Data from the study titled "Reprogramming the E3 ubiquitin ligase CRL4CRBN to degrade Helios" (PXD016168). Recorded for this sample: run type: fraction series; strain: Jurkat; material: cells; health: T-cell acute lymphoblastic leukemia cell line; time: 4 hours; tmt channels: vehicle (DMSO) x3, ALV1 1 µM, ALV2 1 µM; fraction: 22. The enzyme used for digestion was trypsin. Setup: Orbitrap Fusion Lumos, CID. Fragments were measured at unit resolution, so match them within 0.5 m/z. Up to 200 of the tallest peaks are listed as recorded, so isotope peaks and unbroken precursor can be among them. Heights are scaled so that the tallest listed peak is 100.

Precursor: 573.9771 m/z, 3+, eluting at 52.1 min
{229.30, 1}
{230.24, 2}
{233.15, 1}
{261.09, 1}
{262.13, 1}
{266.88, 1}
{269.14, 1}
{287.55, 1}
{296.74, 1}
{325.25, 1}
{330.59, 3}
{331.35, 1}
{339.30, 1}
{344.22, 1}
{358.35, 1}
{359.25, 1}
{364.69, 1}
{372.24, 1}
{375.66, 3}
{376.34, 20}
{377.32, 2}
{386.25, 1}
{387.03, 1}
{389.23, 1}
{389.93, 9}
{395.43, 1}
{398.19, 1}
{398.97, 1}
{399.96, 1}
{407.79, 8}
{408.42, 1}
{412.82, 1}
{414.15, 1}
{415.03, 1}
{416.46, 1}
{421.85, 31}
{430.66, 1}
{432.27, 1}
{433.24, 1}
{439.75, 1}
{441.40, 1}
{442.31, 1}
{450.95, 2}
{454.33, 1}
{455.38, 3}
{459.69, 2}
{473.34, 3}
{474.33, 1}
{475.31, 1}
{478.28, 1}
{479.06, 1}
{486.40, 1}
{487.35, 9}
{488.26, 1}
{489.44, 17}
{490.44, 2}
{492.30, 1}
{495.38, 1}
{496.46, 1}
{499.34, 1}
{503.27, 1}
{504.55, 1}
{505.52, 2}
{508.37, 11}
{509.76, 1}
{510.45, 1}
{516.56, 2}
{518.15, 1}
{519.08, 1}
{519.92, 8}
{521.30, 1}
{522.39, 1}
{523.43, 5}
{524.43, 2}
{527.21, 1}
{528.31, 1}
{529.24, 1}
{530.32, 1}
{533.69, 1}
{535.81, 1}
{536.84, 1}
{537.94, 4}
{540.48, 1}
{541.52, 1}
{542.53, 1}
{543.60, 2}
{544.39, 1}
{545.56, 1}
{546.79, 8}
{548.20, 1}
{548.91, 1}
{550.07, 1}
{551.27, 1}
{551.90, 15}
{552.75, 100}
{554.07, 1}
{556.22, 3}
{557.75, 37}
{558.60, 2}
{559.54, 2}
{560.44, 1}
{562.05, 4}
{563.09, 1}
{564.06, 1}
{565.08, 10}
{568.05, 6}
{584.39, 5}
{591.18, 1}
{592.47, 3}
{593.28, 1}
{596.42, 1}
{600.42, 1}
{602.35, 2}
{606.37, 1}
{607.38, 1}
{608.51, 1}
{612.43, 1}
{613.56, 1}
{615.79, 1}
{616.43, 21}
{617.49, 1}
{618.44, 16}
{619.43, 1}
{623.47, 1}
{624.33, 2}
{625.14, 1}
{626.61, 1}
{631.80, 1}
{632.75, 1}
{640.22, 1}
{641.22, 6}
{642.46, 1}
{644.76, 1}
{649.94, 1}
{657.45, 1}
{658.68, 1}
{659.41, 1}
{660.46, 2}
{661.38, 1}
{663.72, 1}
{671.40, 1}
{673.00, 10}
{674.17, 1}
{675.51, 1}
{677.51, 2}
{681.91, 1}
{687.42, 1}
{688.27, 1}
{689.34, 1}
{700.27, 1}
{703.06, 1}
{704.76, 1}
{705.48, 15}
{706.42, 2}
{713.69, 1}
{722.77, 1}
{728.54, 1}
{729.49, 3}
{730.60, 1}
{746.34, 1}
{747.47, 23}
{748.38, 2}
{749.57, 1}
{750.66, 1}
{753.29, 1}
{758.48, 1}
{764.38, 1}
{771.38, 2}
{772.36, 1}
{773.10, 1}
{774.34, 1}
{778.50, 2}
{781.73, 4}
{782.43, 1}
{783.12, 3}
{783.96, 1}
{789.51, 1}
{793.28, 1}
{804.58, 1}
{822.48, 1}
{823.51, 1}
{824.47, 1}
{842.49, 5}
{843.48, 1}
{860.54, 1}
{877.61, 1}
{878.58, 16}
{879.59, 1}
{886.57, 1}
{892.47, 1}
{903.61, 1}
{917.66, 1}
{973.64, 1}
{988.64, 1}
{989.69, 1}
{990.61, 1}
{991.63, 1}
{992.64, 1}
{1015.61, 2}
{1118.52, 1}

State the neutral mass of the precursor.
In daltons, 1718.909, from (m/z − 1.00728) × 3.

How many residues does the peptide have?
The peptide is 10 residues long.

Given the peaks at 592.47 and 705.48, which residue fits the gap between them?
A gap of 113.01 fits leucine or isoleucine (L/I), residue mass 113.08.

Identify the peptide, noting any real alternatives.
[TMT6plex]-QM[Oxidation]SIHMEELK[TMT6plex], confident

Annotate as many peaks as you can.
* 376.34 = y(1)
* 377.32 = y(1) iso1
* 421.85 = b(5)(2+)
* 487.35 = b(2)-18 or b(6)(2+)
* 489.44 = y(2)
* 490.44 = y(2) iso1
* 508.37 = y(6)(2+)
* 551.90 = b(7)(2+)
* 565.08 = y(7)(2+)
* 568.05 = precursor-18(3+)
* 592.47 = b(3)
* 593.28 = b(3) iso1
* 616.43 = b(8)(2+)
* 618.44 = y(3)
* 619.43 = y(3) iso1
* 673.00 = b(9)(2+)
* 705.48 = b(4)
* 706.42 = b(4) iso1
* 729.49 = y(4)-18
* 730.60 = y(4)-18 iso1
* 747.47 = y(4)
* 748.38 = y(4) iso1
* 842.49 = b(5)
* 843.48 = b(5) iso1
* 878.58 = y(5)
* 879.59 = y(5) iso1

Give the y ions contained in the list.
y1, y2, y3, y4, y5, y6 and y7.

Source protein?
Golgin subfamily B member 1 (GOLGB1, Q14789), residues 2242 to 2251.